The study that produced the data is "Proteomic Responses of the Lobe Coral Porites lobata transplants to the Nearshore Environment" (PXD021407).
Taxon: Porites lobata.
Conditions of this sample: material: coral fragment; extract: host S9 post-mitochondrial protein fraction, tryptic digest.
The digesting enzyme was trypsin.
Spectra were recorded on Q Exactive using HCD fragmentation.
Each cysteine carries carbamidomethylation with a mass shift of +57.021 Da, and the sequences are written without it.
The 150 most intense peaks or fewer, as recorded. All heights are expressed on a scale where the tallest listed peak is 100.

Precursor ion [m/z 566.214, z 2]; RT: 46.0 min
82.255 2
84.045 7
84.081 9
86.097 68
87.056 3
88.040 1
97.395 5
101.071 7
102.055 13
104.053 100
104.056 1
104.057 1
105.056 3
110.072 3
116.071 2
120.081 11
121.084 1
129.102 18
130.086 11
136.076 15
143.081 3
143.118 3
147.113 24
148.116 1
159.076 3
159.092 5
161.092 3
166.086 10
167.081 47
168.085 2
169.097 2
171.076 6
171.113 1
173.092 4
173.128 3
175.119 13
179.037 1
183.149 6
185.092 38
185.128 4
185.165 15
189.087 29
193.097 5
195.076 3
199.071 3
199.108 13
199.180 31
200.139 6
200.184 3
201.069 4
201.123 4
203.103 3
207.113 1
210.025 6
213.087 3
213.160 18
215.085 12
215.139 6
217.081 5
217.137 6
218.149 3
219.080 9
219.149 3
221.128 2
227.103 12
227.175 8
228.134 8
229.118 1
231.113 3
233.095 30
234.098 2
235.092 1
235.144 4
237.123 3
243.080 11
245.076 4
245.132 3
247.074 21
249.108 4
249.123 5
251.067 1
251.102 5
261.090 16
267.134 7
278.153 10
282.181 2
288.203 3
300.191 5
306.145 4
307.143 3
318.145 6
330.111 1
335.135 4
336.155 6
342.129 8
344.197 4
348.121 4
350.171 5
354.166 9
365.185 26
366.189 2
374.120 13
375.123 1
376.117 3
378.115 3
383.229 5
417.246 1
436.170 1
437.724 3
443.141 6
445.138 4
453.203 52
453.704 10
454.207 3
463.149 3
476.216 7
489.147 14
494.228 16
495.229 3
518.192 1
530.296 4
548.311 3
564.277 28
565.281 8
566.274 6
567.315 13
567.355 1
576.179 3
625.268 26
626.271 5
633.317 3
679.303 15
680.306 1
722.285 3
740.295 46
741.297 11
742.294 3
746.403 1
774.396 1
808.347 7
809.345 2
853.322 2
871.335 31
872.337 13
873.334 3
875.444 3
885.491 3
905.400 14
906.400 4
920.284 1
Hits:
  EMMDMESMK [99%]
Share of listed intensity explained: 38%; Backbone bonds with an ion: 7 of 8; Organism: Porites lobata; Precursor neutral mass: 1130.413 Da; Residues the ladder does not order: E1-M2
Peaks accounted for: 84.045 (Imm-E-H2O) | 84.081 (Imm-K-NH3) | 88.040 (Imm-D) | 102.055 (a1) | 104.053 (Imm-M) | 105.056 (Imm-M+i) | 129.102 (y1-H2O) | 130.086 (y1-NH3) | 147.113 (y1) | 148.116 (y1+i) | 233.095 (a2) | 234.098 (a2+i) | 243.080 (b2-H2O) | 261.090 (b2) | 278.153 (y2) | 330.111 (internal MES-H2O) | 348.121 (internal MES) | 365.185 (y3) | 366.189 (y3+i) | 374.120 (b3-H2O) | 375.123 (b3-H2O+i) | 376.117 (internal DME) | 378.115 (internal MMD) | 436.170 (y7^2) | 463.149 (internal DMES) | 476.216 (y4-H2O) | 489.147 (b4-H2O) | 494.228 (y4) | 495.229 (y4+i) | 625.268 (y5) | 626.271 (y5+i) | 722.285 (y6-H2O) | 740.295 (y6) | 741.297 (y6+i) | 742.294 (y6+2i) | 853.322 (y7-H2O) | 871.335 (y7) | 872.337 (y7+i) | 873.334 (y7+2i)